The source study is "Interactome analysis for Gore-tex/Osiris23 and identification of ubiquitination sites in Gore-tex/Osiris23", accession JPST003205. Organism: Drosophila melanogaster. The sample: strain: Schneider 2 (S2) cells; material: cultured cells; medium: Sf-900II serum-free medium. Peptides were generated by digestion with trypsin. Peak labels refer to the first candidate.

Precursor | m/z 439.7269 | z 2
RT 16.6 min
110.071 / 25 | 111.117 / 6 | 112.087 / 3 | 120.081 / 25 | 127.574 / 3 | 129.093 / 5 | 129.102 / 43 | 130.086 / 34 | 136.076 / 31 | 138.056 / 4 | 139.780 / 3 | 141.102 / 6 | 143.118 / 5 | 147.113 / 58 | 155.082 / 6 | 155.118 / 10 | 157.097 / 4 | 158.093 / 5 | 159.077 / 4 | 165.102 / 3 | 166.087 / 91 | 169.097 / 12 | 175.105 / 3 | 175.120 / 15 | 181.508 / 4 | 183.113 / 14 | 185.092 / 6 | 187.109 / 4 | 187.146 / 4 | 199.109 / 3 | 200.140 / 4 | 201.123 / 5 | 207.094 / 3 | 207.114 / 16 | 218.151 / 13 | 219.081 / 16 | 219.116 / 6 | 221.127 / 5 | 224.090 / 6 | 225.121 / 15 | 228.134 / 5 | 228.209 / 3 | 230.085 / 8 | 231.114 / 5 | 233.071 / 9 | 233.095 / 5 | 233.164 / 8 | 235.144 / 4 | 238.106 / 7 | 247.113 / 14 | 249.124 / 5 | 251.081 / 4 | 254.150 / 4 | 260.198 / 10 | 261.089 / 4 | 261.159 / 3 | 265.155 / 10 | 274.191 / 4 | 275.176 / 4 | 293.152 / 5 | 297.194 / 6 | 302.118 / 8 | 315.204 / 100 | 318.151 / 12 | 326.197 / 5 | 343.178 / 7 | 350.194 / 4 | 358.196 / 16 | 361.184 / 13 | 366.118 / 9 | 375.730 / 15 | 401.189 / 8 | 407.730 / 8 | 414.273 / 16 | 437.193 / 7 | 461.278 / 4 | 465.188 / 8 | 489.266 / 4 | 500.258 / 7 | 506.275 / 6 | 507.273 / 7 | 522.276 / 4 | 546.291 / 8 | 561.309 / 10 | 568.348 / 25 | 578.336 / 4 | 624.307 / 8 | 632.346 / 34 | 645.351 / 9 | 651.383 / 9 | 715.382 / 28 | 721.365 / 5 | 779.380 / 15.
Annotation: 315.204 = y3, 147.113 = y1, 129.102 = y1-H2O, 632.346 = y6, 130.086 = y1-NH3, 715.382 = y7-CH4SO, 568.348 = y6-CH4SO, 414.273 = y4, 779.380 = y7, 247.113 = b2, 183.113 = b2-CH4SO, 218.151 = y2, 318.151 = b3, 561.309 = y5, 366.118 = int. M(+15.99)AM(+15.99), 407.730 = prec-CH4SO++, 465.188 = b4, 401.189 = b4-CH4SO, 437.193 = a4, 500.258 = b5-CH4SO, 219.116 = a2, 297.194 = y3-H2O, 201.123 = y2-NH3, 200.140 = y2-H2O, 254.150 = b3-CH4SO
Candidate peptides: {"VM(+15.99)AM(+15.99)VPAK": 0.99}
Modifications: oxidation on M2 and oxidation on M4 | Calculated mass: 877.4401 Da | Bond coverage: 7 of 7 | Measured neutral mass: 877.439 Da